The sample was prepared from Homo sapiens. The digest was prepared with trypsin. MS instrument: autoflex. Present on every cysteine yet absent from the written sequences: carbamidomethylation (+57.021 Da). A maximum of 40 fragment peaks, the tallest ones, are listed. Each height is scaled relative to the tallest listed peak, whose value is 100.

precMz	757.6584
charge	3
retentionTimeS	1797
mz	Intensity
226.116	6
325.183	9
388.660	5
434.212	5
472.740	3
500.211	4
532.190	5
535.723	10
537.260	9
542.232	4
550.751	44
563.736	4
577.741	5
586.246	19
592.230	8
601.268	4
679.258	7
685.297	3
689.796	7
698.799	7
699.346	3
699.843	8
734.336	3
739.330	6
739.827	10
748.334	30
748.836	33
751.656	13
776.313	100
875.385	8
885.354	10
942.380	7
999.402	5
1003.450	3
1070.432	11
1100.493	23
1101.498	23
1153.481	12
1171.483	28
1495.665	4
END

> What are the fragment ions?
y4 592.230, y5 679.258, y6 776.313, y6^2+ 388.660, y7 875.385, y8 1003.450, y9 1100.493, y9^2+ 550.751, y10^2+ 601.268, b4 532.190, b7 885.354, b8 942.380, b9 999.402, b9^2+ 500.211, b10 1070.432, b10^2+ 535.723, b11 1171.483, b11^2+ 586.246, b13^2+ 698.799, b14 1495.665, b14^2+ 748.334, y9-NH3^2+ 542.232, y13-NH3^2+ 685.297, y14-H2O^2+ 748.836, b4-H3PO4 434.212, b11-H2O 1153.481, b11-H3PO4^2+ 537.260, b11-NH3^2+ 577.741, b13-H2O^2+ 689.796, b14-H3PO4^2+ 699.346, b14-H2O^2+ 739.330, b14-NH3^2+ 739.827, precursor-H2O^3+ 751.656, int(PQ) 226.116, int(PQV) 325.183, y9 13C 1101.498

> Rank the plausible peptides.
{"NHLS[Phospho]PQQGGATPQVPSPCCR": "99%"}

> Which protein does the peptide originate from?
Sentrin-specific protease 3 (SENP3, Q9H4L4), residues 166 to 185.

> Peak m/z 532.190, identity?
m/z 532.190 represents b4, namely the first 4 residues (NHLS), charge 1+.